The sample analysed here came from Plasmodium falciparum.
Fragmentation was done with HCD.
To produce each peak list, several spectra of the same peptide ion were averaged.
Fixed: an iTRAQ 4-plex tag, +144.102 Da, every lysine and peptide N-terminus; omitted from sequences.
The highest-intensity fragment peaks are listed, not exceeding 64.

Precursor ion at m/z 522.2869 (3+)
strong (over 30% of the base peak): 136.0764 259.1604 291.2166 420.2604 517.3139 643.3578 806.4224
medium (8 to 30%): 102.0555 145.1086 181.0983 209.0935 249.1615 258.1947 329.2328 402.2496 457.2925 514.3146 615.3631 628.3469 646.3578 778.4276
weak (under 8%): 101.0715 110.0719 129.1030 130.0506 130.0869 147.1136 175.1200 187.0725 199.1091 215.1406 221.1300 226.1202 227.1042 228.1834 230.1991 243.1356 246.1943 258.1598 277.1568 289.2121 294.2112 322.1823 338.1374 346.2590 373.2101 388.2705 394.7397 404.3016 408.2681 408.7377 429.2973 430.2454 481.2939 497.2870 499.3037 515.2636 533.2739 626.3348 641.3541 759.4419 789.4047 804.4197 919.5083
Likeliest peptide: LAQGEYIEPEK
Probability correct: 99%
Modifications: only the fixed ones
Molecular formula: C65[13C]6H113N15[15N]2O22
Calculated mass: 1563.8388 Da
Matched intensity: 88%
Cleavages seen: 10 of 10
Fragment ions: [(101.0715, "imm Q"), (102.0555, "imm E"), (136.0764, "imm Y"), (145.1086, "whole tag"), (187.0725, "internal GE"), (199.1091, "internal EP-CO"), (209.0935, "internal EP-H2O"), (215.1406, "internal IE-CO"), (227.1042, "internal EP"), (230.1991, "a1+"), (243.1356, "internal IE"), (249.1615, "internal YI-CO"), (258.1947, "b1+"), (259.1604, "y3++"), (277.1568, "internal YI"), (291.2166, "y1+"), (329.2328, "b2+"), (402.2496, "y2-H2O+"), (420.2604, "y2+"), (429.2973, "a3+"), (457.2925, "b3+"), (497.2870, "b4-NH3+"), (499.3037, "y3-H2O+"), (514.3146, "b4+"), (517.3139, "y3+"), (615.3631, "a5+"), (626.3348, "b5-NH3+"), (628.3469, "y4-H2O+"), (643.3578, "b5+"), (646.3578, "y4+"), (759.4419, "y5+"), (778.4276, "a6+"), (806.4224, "b6+"), (919.5083, "b7+")]